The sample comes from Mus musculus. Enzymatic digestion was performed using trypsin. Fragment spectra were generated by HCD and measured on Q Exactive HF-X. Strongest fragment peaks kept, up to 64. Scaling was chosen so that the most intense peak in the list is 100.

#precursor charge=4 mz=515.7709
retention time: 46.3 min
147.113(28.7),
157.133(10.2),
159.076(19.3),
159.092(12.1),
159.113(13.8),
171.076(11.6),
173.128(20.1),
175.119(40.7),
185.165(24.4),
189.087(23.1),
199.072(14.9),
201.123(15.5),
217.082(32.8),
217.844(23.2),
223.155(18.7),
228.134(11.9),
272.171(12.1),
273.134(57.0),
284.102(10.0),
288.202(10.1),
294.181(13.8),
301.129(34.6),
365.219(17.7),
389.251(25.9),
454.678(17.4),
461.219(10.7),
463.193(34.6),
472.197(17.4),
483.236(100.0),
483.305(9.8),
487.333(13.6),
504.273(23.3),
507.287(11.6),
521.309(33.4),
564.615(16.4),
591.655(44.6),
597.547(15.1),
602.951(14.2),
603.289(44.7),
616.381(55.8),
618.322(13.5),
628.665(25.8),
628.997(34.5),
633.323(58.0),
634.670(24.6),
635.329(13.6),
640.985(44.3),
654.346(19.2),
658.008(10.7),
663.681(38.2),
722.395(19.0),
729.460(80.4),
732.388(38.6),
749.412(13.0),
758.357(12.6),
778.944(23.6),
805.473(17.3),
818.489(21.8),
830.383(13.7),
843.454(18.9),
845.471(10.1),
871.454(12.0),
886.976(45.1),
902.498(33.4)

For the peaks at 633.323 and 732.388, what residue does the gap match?
The interval measures 99.065 and matches valine (V), residue mass 99.068.

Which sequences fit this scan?
ASESELERQKGLVEDTLR
Probability: 99%

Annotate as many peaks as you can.
175.119 -> y1 | 288.202 -> y2 | 389.251 -> y3 | 504.273 -> y4 | 633.323 -> y5 | 732.388 -> y6 | 845.471 -> y7 | 902.498 -> y8 | 722.395 -> y12 2+ | 778.944 -> y13 2+ | 843.454 -> y14 2+ | 886.976 -> y15 2+ | 591.655 -> y15 3+ | 634.670 -> y16 3+ | 663.681 -> y17 3+ | 159.076 -> b2 | 507.287 -> y9-NH3 2+

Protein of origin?
Plectin (Plec, Q9QXS1), residues 2046 to 2063.